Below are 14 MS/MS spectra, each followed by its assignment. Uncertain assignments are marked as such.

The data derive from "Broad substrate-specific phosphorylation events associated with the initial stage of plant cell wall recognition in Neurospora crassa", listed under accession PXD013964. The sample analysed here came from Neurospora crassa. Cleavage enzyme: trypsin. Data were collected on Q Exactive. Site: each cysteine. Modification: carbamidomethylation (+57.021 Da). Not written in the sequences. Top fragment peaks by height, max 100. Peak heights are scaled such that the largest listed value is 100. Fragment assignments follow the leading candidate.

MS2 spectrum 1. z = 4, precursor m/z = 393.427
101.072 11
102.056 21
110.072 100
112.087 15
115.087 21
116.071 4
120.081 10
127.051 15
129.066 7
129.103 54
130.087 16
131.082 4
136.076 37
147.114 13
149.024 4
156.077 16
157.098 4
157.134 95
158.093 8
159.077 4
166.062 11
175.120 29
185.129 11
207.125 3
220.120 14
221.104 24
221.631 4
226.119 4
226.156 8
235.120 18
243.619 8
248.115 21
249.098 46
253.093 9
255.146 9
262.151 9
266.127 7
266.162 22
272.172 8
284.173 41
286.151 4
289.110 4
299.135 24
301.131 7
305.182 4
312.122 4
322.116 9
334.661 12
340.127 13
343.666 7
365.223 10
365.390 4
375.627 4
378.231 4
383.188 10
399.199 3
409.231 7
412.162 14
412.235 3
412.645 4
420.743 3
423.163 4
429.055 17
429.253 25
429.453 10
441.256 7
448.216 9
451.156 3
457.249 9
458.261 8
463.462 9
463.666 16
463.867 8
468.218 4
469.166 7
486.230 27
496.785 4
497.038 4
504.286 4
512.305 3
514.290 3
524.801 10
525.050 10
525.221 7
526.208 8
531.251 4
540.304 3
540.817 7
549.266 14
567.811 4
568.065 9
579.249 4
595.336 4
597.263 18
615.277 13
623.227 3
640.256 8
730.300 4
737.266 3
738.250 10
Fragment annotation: 147.114: y1, 284.173: y2, 399.199: y3, 486.230: y4, 243.619: y4(2+), 615.277: y5, 730.300: y6, 185.129: b2, 129.103: y1-H2O, 130.087: y1-NH3, 266.162: y2-H2O, 468.218: y4-H2O, 597.263: y5-H2O, 299.135: y5-H2O(2+), 157.134: a2, 322.116: internal-SDH-H2O, 340.127: internal-SDH, 469.166: internal-ESDH, 101.072: Imm-Q, 102.056: Imm-E, 110.072: Imm-H, 136.076: Imm-Y
Candidate peptides: {"AIQHYNNDESDHK": "99%"}
PTMs: none
Protein: 2-oxoglutarate dehydrogenase, mitochondrial (tca-7, Q7SC30)
Location: 555-567
Order not shown by the fragments: A1-I2, Q3-N7

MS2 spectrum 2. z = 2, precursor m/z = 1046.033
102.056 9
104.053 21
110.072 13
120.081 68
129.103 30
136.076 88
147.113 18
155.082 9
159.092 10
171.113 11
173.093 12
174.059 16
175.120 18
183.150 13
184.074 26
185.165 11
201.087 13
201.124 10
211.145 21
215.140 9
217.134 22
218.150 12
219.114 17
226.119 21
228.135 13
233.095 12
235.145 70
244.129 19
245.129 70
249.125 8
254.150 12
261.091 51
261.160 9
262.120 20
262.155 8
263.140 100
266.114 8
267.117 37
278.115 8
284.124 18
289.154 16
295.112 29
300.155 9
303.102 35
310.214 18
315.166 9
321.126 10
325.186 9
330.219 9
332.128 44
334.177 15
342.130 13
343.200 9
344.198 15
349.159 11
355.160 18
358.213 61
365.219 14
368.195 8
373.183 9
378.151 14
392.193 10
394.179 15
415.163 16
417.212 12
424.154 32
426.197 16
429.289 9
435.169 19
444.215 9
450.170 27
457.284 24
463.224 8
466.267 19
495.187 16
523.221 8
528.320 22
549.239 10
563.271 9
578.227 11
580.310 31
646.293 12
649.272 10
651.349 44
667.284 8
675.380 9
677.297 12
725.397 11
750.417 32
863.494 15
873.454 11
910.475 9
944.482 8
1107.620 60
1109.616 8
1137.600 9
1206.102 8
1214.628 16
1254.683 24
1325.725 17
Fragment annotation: 147.113: y1, 218.150: y2, 365.219: y3, 466.267: y4, 580.310: y5, 651.349: y6, 750.417: y7, 863.494: y8, 1107.620: y10, 1254.683: y11, 1325.725: y12, 263.140: b2, 394.179: b3, 523.221: b4, 129.103: y1-H2O, 201.124: y2-NH3, 245.129: b2-H2O, 677.297: b6-H2O, 235.145: a2, 226.119: internal-ATA-H2O, 244.129: internal-ATA, 315.166: internal-ATAA, 332.128: internal-MEA, 358.213: internal-PFI, 424.154: internal-YME, 457.284: internal-PFIV, 528.320: internal-PFIVA, 102.056: Imm-E, 104.053: Imm-M, 120.081: Imm-F, 136.076: Imm-Y
Candidate peptides: {"VYMEATAAFPFIVANTFAK": "99%"}
PTMs: none
Protein: Deoxyhypusine synthase (dys-1, P49365)
Location: 331-349
Order not shown by the fragments: V1-Y2, A5-A7, P10-F11

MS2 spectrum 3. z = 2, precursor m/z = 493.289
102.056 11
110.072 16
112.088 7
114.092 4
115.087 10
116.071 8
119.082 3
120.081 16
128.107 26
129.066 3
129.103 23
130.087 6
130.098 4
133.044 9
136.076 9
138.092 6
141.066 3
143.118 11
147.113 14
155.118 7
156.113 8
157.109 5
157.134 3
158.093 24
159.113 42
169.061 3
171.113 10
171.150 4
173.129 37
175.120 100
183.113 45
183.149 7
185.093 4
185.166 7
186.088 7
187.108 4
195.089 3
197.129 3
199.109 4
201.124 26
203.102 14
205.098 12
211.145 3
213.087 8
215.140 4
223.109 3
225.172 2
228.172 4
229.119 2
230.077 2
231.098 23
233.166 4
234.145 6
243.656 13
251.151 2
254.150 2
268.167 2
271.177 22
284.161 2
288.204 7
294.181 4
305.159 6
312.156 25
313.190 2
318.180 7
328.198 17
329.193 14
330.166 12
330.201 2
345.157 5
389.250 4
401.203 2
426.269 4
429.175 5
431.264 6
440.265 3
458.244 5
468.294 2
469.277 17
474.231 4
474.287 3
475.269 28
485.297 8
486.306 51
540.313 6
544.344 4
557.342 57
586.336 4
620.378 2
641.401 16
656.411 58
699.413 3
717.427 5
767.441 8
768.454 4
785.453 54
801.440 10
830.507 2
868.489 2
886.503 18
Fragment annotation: 175.120: y1, 288.204: y2, 389.250: y3, 486.306: y4, 243.656: y4(2+), 557.342: y5, 656.411: y6, 785.453: y7, 886.503: y8, 201.124: b2, 330.166: b3, 157.109: y1-H2O, 158.093: y1-NH3, 271.177: y2-NH3, 468.294: y4-H2O, 469.277: y4-NH3, 540.313: y5-NH3, 767.441: y7-H2O, 868.489: y8-H2O, 183.113: b2-H2O, 312.156: b3-H2O, 173.129: a2, 143.118: internal-VA-CO, 171.113: internal-VA, 197.129: internal-TL-H2O, 199.109: internal-PT, 203.102: internal-TE-CO, 213.087: internal-TE-H2O, 215.140: internal-TL, 229.119: internal-EV, 231.098: internal-TE, 268.167: internal-VAP, 401.203: internal-TEVA, 102.056: Imm-E, 112.088: Imm-R-NH3
Candidate peptides: {"VTEVAPTLR": "99%"}
PTMs: none
Protein: Large ribosomal subunit protein mL38 (mrpl35, Q7RXV8)
Location: 254-262
Order not shown by the fragments: none

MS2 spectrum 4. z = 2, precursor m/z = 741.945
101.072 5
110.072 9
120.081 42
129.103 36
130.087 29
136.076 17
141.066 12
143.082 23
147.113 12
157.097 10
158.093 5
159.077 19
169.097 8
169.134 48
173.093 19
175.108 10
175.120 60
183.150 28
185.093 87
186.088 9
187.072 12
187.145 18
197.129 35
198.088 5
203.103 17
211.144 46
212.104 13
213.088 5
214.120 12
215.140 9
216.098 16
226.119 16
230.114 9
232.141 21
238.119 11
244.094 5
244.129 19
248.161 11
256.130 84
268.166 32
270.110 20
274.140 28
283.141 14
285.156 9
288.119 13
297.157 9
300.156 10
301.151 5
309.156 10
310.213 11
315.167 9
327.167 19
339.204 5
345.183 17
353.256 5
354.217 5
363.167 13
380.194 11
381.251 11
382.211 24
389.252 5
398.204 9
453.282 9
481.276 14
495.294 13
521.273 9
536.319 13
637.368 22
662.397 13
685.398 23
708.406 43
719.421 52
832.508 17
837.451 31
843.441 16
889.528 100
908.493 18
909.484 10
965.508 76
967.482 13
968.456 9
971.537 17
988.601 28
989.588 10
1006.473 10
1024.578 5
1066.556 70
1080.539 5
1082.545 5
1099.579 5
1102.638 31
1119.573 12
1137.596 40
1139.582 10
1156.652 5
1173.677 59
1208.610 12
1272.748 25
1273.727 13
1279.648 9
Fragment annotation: 175.120: y1, 662.397: y5, 719.421: y6, 832.508: y7, 889.528: y8, 988.601: y9, 1102.638: y10, 1173.677: y11, 1272.748: y12, 685.398: y13(2+), 211.144: b2, 310.213: b3, 381.251: b4, 495.294: b5, 158.093: y1-NH3, 1156.652: y11-NH3, 183.150: a2, 353.256: a4, 268.166: internal-PVA, 285.156: internal-VAN, 382.211: internal-PVAN, 481.276: internal-PVANV, 136.076: Imm-Y
Candidate peptides: {"IPVANVGIGPVYKR": "99%"}
PTMs: none
Protein: Eukaryotic translation initiation factor 5B (NCU05270, Q7S829)
Location: 881-894
Order not shown by the fragments: P10-K13

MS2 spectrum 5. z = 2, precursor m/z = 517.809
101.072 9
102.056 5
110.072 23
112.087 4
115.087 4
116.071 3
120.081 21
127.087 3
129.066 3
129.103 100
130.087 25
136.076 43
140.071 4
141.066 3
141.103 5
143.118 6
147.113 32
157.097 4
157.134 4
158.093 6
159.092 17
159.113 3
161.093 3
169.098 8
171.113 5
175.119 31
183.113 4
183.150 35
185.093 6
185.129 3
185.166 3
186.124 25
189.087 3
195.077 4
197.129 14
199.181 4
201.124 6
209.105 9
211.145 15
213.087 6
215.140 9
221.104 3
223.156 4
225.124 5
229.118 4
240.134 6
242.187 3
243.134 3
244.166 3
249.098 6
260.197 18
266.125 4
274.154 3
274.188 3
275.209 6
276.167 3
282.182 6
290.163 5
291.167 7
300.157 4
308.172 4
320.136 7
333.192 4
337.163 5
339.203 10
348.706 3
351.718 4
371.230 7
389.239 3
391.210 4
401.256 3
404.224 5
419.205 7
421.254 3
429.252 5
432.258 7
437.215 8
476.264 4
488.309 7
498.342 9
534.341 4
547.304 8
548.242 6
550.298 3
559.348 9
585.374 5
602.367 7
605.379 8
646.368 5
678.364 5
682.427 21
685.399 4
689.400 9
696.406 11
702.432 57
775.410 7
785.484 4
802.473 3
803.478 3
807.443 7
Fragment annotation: 175.119: y1, 274.188: y2, 421.254: y3, 534.341: y4, 605.379: y5, 702.432: y6, 351.718: y6(2+), 333.192: b3, 158.093: y1-NH3, 404.224: y3-NH3, 685.399: y6-NH3, 112.087: Imm-R-NH3, 120.081: Imm-F
Candidate peptides: {"FGKPALFVR": "99%"}
PTMs: none
Protein: Mitochondrial hydrolase (NCU01454, A3RNH6)
Location: 287-295
Order not shown by the fragments: F1-K3

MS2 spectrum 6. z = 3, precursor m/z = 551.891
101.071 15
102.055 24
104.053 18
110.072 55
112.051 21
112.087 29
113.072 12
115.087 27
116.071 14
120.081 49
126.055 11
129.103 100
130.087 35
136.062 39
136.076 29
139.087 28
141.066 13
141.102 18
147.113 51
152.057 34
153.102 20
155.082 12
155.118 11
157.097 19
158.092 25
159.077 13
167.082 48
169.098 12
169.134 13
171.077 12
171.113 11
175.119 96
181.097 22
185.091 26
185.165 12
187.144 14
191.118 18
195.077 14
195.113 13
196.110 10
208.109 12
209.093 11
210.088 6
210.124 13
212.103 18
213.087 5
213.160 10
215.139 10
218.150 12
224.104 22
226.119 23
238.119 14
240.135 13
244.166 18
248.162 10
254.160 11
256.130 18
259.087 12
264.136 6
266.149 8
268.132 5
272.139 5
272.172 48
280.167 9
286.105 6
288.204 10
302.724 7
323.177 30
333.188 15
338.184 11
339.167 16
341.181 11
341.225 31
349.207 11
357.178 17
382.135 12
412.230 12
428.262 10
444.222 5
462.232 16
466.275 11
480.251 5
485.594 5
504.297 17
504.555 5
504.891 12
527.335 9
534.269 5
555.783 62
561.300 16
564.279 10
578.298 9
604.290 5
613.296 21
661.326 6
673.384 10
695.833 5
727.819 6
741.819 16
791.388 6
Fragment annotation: 175.119: y1, 333.188: y3, 462.232: y4, 561.300: y5, 791.388: y7, 555.783: y9(2+), 613.296: y10(2+), 158.092: y1-NH3, 444.222: y4-H2O, 604.290: y10-H2O(2+), 727.819: y12-H3PO4(2+), 171.077: b2-H3PO4, 102.055: Imm-E, 112.087: Imm-R-NH3, 136.076: Imm-Y
Candidate peptides: {"TS[Phospho]CDYRTEVESAR": "95%", "T[Phospho]SCDYRTEVESAR": "5%"}
The doubt is over which residue is modified.
PTMs: phosphorylation on S2
Protein: PX domain-containing protein (NCU04585, Q1K654)
Location: 809-821
Order not shown by the fragments: T1-C3, Y5-R6, T7-E8, S11-A12

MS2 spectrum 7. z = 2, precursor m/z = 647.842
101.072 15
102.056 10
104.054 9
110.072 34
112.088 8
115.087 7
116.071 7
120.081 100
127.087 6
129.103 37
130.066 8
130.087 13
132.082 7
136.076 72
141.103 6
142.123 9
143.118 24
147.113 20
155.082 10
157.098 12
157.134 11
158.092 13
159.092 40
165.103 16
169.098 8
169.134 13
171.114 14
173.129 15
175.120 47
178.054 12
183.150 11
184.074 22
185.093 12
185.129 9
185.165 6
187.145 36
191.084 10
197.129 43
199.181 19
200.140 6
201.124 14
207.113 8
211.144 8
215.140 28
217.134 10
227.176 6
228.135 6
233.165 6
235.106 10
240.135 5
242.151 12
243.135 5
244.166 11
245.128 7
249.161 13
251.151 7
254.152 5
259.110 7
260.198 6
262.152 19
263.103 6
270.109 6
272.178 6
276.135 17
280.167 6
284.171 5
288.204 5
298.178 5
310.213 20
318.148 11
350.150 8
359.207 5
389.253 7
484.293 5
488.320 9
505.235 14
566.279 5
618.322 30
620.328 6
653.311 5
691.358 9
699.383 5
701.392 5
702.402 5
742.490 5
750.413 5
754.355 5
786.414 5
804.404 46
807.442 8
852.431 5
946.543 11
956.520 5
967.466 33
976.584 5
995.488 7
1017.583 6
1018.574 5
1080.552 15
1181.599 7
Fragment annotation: 175.120: y1, 262.152: y2, 505.235: y4, 618.322: y5, 804.404: y6, 967.466: y7, 1080.552: y8, 1181.599: y9, 215.140: b2, 158.092: y1-NH3, 245.128: y2-NH3, 197.129: b2-H2O, 310.213: b3-H2O, 187.145: a2, 102.056: Imm-E, 112.088: Imm-R-NH3, 136.076: Imm-Y, 159.092: Imm-W
Candidate peptides: {"ITLYWLNESR": "99%"}
PTMs: none
Protein: Glutathione S-transferase (NCU05706, Q7SBN2)
Location: 10-19
Order not shown by the fragments: N7-E8

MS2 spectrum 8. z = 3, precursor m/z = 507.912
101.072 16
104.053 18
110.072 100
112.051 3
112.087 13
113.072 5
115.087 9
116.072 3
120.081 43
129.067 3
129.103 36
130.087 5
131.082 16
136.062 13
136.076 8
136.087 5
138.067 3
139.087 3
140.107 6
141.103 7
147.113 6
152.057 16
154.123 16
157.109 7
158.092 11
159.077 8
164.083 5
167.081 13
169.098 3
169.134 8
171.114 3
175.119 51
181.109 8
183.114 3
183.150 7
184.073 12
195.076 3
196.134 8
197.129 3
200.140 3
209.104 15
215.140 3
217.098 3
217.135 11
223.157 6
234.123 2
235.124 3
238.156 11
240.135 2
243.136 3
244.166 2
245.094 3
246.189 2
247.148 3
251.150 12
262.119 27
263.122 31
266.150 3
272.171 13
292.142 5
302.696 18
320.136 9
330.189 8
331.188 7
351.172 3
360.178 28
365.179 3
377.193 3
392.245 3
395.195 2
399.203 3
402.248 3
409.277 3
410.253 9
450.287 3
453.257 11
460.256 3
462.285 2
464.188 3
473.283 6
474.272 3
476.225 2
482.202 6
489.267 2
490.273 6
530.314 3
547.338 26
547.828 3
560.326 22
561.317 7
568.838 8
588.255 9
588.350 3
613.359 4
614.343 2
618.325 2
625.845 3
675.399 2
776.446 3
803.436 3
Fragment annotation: 175.119: y1, 402.248: y3, 473.283: y4, 803.436: y8, 251.150: b2, 588.255: b5, 157.109: y1-H2O, 158.092: y1-NH3, 377.193: b4-H3PO4, 490.273: b5-H3PO4, 223.157: a2, 101.072: Imm-Q, 104.053: Imm-M, 110.072: Imm-H, 112.087: Imm-R-NH3
Candidate peptides: {"HLS[Phospho]GIMSGVSAQVR": "98%"}
PTMs: phosphorylation on S3
Protein: HECT-type E3 ubiquitin transferase (NCU09866, V5IM79)
Location: 348-361
Order not shown by the fragments: H1-L2, S3-I5, S7-S10, Q12-V13

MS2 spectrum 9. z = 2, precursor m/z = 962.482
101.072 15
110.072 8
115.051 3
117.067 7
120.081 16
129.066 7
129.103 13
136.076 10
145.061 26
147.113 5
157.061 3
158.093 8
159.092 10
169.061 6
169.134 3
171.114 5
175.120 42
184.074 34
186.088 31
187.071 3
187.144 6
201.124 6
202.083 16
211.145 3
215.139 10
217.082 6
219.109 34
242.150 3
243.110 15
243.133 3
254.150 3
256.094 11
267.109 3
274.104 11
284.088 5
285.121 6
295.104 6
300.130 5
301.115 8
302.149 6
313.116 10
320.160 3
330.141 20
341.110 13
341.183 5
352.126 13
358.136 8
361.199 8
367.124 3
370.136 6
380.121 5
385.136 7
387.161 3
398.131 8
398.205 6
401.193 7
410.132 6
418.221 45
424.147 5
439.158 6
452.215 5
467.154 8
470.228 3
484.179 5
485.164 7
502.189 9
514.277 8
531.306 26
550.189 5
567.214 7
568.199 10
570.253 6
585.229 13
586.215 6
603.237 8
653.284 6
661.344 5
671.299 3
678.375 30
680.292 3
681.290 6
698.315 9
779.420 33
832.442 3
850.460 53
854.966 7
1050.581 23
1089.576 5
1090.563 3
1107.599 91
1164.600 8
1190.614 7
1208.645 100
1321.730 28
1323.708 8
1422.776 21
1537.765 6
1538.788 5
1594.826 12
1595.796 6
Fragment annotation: 175.120: y1, 361.199: y2, 418.221: y3, 531.306: y4, 678.375: y5, 779.420: y6, 850.460: y7, 1050.581: y9, 1107.599: y10, 1208.645: y11, 1321.730: y12, 1422.776: y13, 1594.826: y15, 145.061: b2, 202.083: b3, 330.141: b4, 387.161: b5, 502.189: b6, 603.237: b7, 158.093: y1-NH3, 401.193: y3-NH3, 514.277: y4-NH3, 661.344: y5-NH3, 832.442: y7-H2O, 1089.576: y10-H2O, 1090.563: y10-NH3, 184.074: b3-H2O, 313.116: b4-NH3, 370.136: b5-NH3, 484.179: b6-H2O, 485.164: b6-NH3, 585.229: b7-H2O, 586.215: b7-NH3, 698.315: b8-H2O, 117.067: a2, 302.149: a4, 115.051: internal-GG, 171.114: internal-LG, 186.088: internal-GQ, 187.144: internal-TL-CO, 201.124: internal-SI, 215.139: internal-TL, 217.082: internal-DT, 243.110: internal-GGQ, 256.094: internal-GDT-H2O, 274.104: internal-GDT, 300.130: internal-GGQG, 301.115: internal-QGD, 320.160: internal-ATF, 358.136: internal-GQGD, 101.072: Imm-Q, 120.081: Imm-F, 159.092: Imm-W
Candidate peptides: {"SGGQGDTLTGSIATFLGWR": "99%"}
PTMs: none
Protein: ATP-dependent (S)-NAD(P)H-hydrate dehydratase (NCU02513, Q7SHU9)
Location: 265-283
Order not shown by the fragments: S1-G2, S11-I12

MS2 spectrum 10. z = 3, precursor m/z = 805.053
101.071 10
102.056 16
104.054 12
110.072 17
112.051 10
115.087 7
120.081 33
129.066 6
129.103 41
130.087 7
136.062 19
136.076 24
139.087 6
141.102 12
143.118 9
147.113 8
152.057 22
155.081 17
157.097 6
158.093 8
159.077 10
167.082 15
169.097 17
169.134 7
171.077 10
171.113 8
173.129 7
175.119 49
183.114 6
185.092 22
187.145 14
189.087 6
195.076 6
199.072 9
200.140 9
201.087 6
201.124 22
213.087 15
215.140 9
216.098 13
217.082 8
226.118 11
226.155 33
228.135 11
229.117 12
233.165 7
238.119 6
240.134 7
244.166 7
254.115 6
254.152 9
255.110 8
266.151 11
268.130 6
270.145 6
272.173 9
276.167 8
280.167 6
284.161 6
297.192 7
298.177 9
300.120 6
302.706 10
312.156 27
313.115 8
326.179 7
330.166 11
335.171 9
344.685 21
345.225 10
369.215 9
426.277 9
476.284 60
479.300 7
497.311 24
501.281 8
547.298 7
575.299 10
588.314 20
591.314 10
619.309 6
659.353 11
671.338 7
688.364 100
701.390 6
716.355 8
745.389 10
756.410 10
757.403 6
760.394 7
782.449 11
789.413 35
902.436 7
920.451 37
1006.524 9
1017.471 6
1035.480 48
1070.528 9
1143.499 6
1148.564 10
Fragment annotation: 175.119: y1, 276.167: y2, 476.284: y4, 591.314: y5, 688.364: y6, 344.685: y6(2+), 789.413: y7, 920.451: y8, 1035.480: y9, 1148.564: y10, 226.155: b2, 157.097: b3(2+), 426.277: b4, 497.311: b5, 782.449: b8, 158.093: y1-NH3, 671.338: y6-NH3, 902.436: y8-H2O, 1017.471: y9-H2O, 479.300: b5-H2O, 280.167: internal-PSI-H2O, 298.177: internal-PSI, 300.120: internal-PDS, 369.215: internal-PSIA, 104.054: Imm-M
Candidate peptides: {"KPSIAPSTTS[Phospho]TNLDMTPDSLTR": "35%", "KPSIAPSTTST[Phospho]NLDMTPDSLTR": "25%", "KPSIAPSTT[Phospho]STNLDMTPDSLTR": "20%", "KPSIAPS[Phospho]TTSTNLDMTPDSLTR": "10%"}
The doubt is over which residue is modified.
Protein: RNA processing factor 1 (NCU00404, Q7RYQ6)
Location: 155-176

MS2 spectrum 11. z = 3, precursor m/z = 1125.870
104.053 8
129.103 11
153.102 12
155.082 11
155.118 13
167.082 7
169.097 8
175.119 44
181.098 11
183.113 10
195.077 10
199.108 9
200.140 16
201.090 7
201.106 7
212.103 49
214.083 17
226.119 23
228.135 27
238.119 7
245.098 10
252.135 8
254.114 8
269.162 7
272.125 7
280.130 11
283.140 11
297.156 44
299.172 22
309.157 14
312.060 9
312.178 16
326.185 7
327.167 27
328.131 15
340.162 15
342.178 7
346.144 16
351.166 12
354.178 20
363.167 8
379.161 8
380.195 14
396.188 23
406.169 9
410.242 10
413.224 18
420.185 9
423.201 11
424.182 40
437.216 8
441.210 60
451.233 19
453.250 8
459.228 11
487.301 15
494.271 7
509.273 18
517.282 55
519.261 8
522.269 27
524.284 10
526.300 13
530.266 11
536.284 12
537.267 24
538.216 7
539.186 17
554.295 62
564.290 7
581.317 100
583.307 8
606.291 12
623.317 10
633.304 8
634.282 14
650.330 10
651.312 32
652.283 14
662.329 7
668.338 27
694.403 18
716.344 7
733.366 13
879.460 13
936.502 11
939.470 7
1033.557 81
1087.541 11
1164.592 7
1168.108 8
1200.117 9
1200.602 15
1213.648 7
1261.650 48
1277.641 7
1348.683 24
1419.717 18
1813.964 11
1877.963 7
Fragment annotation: 175.119: y1, 312.178: y2, 413.224: y3, 581.317: y5, 694.403: y6, 936.502: y9, 1033.557: y10, 517.282: y10(2+), 1164.592: y11, 1261.650: y12, 1348.683: y13, 1419.717: y14, 1877.963: y18, 939.470: y18(2+), 1087.541: y22(2+), 1200.117: y25(2+), 312.060: b3, 539.186: b5, 564.290: y5-NH3, 1168.108: y25-CH4SO(2+), 214.083: b3-H3PO4, 327.167: b4-H3PO4, 441.210: b5-H3PO4, 554.295: b6-H3PO4, 668.338: b7-H3PO4, 155.082: internal-GP, 169.097: internal-PA, 181.098: internal-PT-H2O, 199.108: internal-PT, 200.140: internal-LN-CO, 212.103: internal-NP, 226.119: internal-PAG, 228.135: internal-LN, 283.140: internal-NPA, 297.156: internal-PGAA, 299.172: internal-GQL, 309.157: internal-PNP, 328.131: internal-PTM[Oxidation]-H2O, 340.162: internal-NPAG, 342.178: internal-NIN, 346.144: internal-PTM[Oxidation], 380.195: internal-PNPA, 410.242: internal-QLPA, 423.201: internal-NPNP, 437.216: internal-PNPAG, 451.233: internal-PAGPGA, 453.250: internal-PGGQL, 459.228: internal-PTM[Oxidation]I, 530.266: internal-PTM[Oxidation]IA, 104.053: Imm-M
Candidate peptides: {"SGS[Phospho]LNINPNPAGPGAAPTM[Oxidation]IASPMPGGQLPATHR": "55%", "S[Phospho]GSLNINPNPAGPGAAPTM[Oxidation]IASPMPGGQLPATHR": "45%"}
The doubt is over which residue is modified.
Protein: Spindle poison sensitivity protein Scp3 (NCU05007, Q7RWD0)
Location: 19-52

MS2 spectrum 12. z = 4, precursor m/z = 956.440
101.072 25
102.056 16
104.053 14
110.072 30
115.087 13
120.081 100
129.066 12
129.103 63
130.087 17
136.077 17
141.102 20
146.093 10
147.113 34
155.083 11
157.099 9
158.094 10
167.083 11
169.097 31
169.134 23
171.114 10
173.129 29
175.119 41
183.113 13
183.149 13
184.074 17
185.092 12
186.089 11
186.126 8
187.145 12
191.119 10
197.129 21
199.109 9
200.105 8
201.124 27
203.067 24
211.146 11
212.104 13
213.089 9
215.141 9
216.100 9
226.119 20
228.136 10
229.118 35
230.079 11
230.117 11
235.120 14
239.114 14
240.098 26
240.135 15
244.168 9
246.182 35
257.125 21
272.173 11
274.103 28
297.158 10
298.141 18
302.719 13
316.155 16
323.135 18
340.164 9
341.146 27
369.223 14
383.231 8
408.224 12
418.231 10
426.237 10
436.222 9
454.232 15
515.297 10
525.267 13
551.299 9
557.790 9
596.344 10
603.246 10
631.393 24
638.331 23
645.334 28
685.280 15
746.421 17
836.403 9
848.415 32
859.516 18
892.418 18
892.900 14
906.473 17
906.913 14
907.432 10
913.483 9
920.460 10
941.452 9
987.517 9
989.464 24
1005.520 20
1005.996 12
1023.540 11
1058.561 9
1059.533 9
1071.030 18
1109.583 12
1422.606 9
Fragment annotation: 147.113: y1, 246.182: y2, 418.231: y4, 848.415: y8, 892.418: y17(2+), 989.464: y19(2+), 257.125: b2, 129.103: y1-H2O, 130.087: y1-NH3, 239.114: b2-H2O, 240.098: b2-NH3, 340.164: b3-H2O, 341.146: b3-NH3, 454.232: b4-NH3, 525.267: b5-NH3, 101.072: a1, 603.246: internal-PAFDGD, 102.056: Imm-E, 110.072: Imm-H, 120.081: Imm-F, 136.077: Imm-Y
Candidate peptides: {"QQTIAAAEYQRPHS[Phospho]PSPPPPDTETTGHPAFDGDVK": "30%", "QQTIAAAEYQRPHSPS[Phospho]PPPPDTETTGHPAFDGDVK": "25%"}
The doubt is over which residue is modified.

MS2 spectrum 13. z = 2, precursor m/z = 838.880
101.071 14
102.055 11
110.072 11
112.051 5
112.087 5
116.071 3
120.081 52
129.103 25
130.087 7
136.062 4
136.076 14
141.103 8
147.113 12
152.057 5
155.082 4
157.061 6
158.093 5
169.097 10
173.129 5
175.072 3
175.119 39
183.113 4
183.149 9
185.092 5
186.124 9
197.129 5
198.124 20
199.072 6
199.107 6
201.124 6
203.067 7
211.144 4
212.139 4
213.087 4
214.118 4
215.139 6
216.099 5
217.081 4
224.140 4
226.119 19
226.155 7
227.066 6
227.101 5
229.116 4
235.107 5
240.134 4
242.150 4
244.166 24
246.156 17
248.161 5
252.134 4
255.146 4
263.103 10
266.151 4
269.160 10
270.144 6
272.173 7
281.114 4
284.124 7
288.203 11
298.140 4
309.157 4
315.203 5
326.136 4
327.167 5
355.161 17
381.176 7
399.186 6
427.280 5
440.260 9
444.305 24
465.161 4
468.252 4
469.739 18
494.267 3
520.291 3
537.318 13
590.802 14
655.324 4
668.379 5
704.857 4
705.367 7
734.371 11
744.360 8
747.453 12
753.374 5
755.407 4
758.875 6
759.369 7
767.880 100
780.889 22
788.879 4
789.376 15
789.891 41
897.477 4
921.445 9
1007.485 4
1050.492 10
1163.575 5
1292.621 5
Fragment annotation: 175.119: y1, 288.203: y2, 444.305: y3, 469.739: y7(2+), 590.802: y9(2+), 655.324: y10(2+), 704.857: y11(2+), 158.093: y1-NH3, 427.280: y3-NH3, 705.367: y5-NH3, 921.445: y7-NH3, 1050.492: y8-NH3, 1163.575: y9-NH3, 1292.621: y10-NH3, 270.144: b3-H3PO4, 399.186: b4-H3PO4, 789.891: parent-H3PO4(2+), 102.055: Imm-E, 112.087: Imm-R-NH3, 136.076: Imm-Y
Candidate peptides: {"TS[Phospho]VEIESEYDRLR": "70%", "T[Phospho]SVEIESEYDRLR": "25%"}
The doubt is over which residue is modified.
Protein: Smr domain-containing protein (NCU00303, Q7RZR1)
Location: 17-29

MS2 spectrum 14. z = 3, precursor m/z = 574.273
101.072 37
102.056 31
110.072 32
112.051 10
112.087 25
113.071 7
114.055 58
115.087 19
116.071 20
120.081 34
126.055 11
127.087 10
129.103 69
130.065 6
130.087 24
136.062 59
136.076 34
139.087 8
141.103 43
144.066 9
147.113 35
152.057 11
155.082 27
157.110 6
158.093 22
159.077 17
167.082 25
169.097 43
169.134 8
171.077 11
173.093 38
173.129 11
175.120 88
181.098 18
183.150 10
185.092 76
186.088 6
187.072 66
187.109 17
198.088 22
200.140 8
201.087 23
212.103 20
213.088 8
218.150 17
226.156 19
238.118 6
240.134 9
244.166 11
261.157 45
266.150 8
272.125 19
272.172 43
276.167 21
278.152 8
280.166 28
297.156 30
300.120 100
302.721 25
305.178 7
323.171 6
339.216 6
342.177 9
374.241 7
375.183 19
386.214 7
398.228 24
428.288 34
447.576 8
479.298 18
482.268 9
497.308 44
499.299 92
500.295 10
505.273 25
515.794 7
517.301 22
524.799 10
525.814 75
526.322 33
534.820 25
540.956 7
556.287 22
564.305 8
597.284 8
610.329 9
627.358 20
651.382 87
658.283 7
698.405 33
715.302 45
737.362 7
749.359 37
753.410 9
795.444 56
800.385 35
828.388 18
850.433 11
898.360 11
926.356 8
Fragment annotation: 175.120: y1, 499.299: y4, 627.358: y5, 698.405: y6, 795.444: y7, 398.228: y7(2+), 144.066: b1, 926.356: b8, 157.110: y1-H2O, 158.093: y1-NH3, 482.268: y4-NH3, 610.329: y5-NH3, 213.088: b2-H3PO4, 300.120: b3-H3PO4, 658.283: b6-H3PO4, 715.302: b7-H3PO4, 828.388: b8-H3PO4, 116.071: a1, 297.156: internal-PAQ, 101.072: Imm-Q, 112.087: Imm-R-NH3
Candidate peptides: {"[Acetyl]-TS[Phospho]SRDSGLPAQPNLR": "35%", "[Acetyl]-TSSRDS[Phospho]GLPAQPNLR": "35%", "[Acetyl]-TSS[Phospho]RDSGLPAQPNLR": "20%", "[Acetyl]-T[Phospho]SSRDSGLPAQPNLR": "5%"}
The doubt is over which residue is modified.
Protein: E3 ubiquitin-protein ligase (NCU03947, Q7RV01)
Location: 2-16